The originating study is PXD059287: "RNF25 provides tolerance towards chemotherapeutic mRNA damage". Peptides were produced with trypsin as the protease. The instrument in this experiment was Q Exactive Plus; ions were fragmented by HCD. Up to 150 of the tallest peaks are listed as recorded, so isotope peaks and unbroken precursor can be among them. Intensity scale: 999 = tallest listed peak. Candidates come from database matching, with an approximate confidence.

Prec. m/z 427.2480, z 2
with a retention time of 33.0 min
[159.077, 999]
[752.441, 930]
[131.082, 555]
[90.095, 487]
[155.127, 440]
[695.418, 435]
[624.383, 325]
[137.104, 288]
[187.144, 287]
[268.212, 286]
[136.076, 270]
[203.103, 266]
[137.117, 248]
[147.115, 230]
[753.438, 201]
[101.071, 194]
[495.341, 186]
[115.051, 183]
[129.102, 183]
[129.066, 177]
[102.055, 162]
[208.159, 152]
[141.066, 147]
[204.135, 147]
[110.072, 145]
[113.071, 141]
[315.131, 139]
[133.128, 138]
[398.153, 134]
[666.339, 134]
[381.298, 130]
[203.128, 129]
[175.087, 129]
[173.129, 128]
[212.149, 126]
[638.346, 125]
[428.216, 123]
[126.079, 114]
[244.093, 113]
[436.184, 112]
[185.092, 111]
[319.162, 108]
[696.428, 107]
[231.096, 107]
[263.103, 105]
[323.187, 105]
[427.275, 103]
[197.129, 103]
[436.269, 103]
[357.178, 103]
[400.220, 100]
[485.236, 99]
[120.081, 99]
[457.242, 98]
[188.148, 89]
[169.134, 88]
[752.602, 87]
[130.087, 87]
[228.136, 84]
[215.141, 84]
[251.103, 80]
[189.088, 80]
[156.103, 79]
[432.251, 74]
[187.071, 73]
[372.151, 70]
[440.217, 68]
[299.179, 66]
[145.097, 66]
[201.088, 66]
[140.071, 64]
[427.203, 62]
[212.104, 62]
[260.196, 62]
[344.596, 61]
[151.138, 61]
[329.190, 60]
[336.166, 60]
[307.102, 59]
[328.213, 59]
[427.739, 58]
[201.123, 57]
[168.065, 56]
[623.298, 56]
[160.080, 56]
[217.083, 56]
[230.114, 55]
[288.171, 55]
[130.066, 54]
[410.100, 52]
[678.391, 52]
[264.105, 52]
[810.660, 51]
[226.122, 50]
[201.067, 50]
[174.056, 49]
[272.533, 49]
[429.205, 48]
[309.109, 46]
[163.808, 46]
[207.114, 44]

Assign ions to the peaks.
102.06: immonium E
131.08: a2
137.12: y1-H2O
141.07: b2-H2O
155.13: y1
159.08: b2
160.08: b2 isotope
212.10: b3-H2O
230.11: b3
268.21: y2
315.13: AEN internal
357.18: ENL internal
372.15: GAEN internal
381.30: y3
428.22: AENL internal
495.34: y4
624.38: y5
678.39: y6-NH3
695.42: y6
696.43: y6 isotope
752.44: y7
753.44: y7 isotope

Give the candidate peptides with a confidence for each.
#1 TGAENLLK[Label:13C(6)15N(2)] (confident)

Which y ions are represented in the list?
y1, y2, y3, y4, y5, y6 and y7.